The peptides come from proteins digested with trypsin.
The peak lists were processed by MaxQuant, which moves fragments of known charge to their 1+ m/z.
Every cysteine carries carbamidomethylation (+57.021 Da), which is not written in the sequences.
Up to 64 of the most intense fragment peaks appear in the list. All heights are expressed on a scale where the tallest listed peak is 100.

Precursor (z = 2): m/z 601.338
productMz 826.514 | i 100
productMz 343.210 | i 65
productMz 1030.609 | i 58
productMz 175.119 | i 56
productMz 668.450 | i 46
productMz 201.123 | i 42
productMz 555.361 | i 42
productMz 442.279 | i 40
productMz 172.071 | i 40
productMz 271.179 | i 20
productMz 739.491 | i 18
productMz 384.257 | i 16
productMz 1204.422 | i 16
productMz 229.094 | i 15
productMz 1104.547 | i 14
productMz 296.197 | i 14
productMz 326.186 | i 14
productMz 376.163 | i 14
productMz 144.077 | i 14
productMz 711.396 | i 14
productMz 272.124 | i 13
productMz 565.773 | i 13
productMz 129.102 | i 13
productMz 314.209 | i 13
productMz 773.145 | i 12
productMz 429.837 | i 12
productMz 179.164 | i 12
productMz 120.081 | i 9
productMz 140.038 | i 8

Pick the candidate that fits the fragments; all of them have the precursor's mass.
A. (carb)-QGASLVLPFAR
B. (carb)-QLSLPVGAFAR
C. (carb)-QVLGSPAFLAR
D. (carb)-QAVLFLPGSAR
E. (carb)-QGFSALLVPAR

E, namely (carb)-QGFSALLVPAR.

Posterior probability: 0.90
Identified fragments: 120.08: imm. F, 144.08: a(1), 172.07: b(1), 175.12: y(1), 229.09: b(2), 326.19: y(3)-NH3, 343.21: y(3), 376.16: b(3), 442.28: y(4), 555.36: y(5), 668.45: y(6), 739.49: y(7), 826.51: y(8), 1030.61: y(10)